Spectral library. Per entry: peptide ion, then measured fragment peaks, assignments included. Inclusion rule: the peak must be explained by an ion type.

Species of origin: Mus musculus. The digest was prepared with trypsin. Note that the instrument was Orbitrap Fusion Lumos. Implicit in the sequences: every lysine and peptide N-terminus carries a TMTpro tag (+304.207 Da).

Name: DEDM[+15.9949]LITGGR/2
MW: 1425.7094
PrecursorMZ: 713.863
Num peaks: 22
158.092 15 y1-NH3
175.118 25 y1
289.161 22 y3
305.214 25 cleaved tag
373.182 23 y4-NH3
390.209 16 y4
392.244 7 a1
420.240 28 b1
521.288 8 a2
549.285 9 b2
616.376 14 y6
636.316 15 a3
664.310 52 b3
699.413 100 y7-CH4SO
747.346 16 b4-CH4SO
763.412 11 y7
811.345 16 b4
814.441 21 y8-CH4SO
860.430 23 y8-H2O
943.484 47 y9-CH4SO
973.515 10 b6-CH4SO
1007.482 10 y9
Confidence: 0.99